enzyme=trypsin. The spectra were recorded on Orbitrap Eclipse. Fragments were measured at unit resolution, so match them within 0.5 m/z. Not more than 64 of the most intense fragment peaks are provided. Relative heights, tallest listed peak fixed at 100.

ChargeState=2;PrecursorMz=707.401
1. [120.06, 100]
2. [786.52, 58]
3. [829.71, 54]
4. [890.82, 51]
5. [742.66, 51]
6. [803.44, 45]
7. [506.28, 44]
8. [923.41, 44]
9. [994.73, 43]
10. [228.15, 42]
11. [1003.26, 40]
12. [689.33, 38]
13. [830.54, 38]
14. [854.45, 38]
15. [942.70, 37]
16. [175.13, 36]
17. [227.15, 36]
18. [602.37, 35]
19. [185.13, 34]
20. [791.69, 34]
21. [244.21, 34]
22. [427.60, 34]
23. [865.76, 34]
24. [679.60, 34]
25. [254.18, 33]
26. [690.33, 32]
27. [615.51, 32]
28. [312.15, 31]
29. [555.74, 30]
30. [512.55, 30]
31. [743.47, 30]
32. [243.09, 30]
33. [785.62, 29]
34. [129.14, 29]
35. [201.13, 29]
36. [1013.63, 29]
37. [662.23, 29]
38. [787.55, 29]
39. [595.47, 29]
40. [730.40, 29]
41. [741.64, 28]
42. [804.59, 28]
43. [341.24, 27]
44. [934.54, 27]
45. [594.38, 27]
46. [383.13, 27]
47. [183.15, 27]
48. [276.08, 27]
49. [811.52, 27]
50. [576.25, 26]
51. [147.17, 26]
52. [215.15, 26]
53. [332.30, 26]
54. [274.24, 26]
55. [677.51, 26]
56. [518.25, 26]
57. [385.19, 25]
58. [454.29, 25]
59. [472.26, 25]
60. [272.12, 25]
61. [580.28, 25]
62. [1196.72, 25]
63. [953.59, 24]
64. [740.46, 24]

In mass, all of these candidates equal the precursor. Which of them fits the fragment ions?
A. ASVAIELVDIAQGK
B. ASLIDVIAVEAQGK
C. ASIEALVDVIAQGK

ASIEALVDVIAQGK (C). Matched b and y ions: 3 for A, 4 for B and 9 for C.

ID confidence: 98%
Peak labels: 129.14 (y1-H2O), 147.17 (y1), 244.21 (a3), 254.18 (b3-H2O), 272.12 (b3), 332.30 (y3), 383.13 (b4-H2O), 385.19 (y4-H2O), 454.29 (b5-H2O), 472.26 (b5), 615.51 (y6), 730.40 (y7), 811.52 (y8-H2O), 829.71 (y8), 942.70 (y9), 1013.63 (y10)